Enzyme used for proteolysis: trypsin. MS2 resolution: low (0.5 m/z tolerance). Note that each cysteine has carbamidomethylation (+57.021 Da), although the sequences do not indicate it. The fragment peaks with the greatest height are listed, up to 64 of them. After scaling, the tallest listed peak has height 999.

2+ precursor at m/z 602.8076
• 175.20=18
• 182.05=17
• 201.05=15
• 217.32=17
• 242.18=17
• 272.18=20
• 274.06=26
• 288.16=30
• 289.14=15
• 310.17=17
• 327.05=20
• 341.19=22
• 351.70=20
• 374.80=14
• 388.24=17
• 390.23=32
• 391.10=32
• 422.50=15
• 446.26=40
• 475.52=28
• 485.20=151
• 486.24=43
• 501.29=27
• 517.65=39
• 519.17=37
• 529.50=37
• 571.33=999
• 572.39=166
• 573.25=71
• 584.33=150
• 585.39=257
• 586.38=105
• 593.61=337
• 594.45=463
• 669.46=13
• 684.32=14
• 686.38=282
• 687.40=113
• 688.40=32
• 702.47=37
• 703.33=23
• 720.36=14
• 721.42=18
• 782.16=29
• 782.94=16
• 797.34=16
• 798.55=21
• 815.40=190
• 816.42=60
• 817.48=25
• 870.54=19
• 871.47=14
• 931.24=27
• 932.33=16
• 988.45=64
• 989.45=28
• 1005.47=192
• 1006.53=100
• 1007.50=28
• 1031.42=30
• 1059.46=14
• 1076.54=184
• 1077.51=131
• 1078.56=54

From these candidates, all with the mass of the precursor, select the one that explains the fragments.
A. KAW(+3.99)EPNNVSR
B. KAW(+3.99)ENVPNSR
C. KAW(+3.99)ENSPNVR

Candidate C. Series b and y, matched ions: 9 for A, 8 for B and 14 for C.

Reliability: 90%
Assignments:
y2: 274.06
y3: 388.24
b3: 390.23
y4: 485.20
y4 isotope: 486.24
b4-H2O: 501.29
b4: 519.17
parent-H2O++: 593.61
y6: 686.38
y6 isotope: 687.40
b6-H2O: 702.47
b6: 720.36
y7: 815.40
y7 isotope: 816.42
y8-NH3: 988.45
y8-NH3 isotope: 989.45
y8: 1005.47
y8 isotope: 1006.53
y9: 1076.54
y9 isotope: 1077.51